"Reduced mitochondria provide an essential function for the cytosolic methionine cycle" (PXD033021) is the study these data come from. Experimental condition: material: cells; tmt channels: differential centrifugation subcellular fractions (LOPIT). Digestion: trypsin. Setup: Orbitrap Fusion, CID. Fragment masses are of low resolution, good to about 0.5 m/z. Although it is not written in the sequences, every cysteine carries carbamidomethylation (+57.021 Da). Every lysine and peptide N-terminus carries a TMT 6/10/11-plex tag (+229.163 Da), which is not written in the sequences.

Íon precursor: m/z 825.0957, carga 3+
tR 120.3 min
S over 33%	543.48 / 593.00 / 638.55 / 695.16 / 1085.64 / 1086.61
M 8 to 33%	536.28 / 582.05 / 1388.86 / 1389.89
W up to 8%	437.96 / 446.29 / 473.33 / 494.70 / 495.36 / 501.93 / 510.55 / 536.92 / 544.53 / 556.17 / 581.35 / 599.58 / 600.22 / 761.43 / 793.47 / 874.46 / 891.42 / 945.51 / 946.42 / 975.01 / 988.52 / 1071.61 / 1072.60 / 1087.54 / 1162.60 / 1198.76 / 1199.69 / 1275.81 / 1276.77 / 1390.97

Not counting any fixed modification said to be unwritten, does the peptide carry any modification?
No modification to report.

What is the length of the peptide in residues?
18 residues.

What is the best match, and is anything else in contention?
#1 STEDVLAGCILPPPEECK - 99%

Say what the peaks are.
y5^2 446.29; y2 536.28; y7^2 543.48; b9^2 582.05; b10^2 638.55; b11^2 695.16; b5 761.43; y5 891.42; b7 945.51; y6 988.52; y7 1085.64; y7 13C 1086.61; b9 1162.60; y8 1198.76; y8 13C 1199.69; b10 1275.81; b10 13C 1276.77; b11 1388.86; b11 13C 1389.89

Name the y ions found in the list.
y2, y5, y6, y7 and y8.

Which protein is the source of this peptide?
Proteasome activator protein (PAPYR_2573, A0ABQ8UU96), residues 70 to 87.